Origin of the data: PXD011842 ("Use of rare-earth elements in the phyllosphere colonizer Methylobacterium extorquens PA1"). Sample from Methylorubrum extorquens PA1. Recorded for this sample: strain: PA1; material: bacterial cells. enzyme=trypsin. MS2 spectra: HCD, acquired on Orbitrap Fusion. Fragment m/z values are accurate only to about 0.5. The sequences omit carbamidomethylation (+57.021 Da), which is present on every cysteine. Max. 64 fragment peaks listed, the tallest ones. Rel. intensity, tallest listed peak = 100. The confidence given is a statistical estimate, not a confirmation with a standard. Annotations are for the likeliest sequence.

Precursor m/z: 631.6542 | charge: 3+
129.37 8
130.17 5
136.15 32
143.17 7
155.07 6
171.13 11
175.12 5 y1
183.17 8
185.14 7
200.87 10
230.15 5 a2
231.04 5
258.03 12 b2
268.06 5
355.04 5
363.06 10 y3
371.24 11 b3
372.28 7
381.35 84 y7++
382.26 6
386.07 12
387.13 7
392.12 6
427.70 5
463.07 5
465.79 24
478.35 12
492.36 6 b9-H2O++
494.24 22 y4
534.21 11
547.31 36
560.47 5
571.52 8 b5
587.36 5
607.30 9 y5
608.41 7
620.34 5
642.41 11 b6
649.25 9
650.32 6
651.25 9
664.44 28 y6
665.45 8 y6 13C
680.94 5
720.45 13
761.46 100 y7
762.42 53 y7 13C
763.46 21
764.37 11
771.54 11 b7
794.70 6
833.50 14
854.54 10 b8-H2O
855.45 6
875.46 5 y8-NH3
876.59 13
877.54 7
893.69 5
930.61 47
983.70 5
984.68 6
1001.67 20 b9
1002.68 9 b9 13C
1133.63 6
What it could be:
* KEISIAETEMPGLMSTR [0.99]
Modifications: none
Chemical formula: C79H137N21O28S2
Error: +1.3 ppm
Backbone bonds with an ion: 12 of 16
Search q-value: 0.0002
Protein match: Adenosylhomocysteinase (ahcY, A9VYP7)
Protein positions: 20-36
Precursor neutral mass: 1891.941 Da
Order not fixed by the main ion series: K1-E2, S4-I5, T8-E9, S15-T16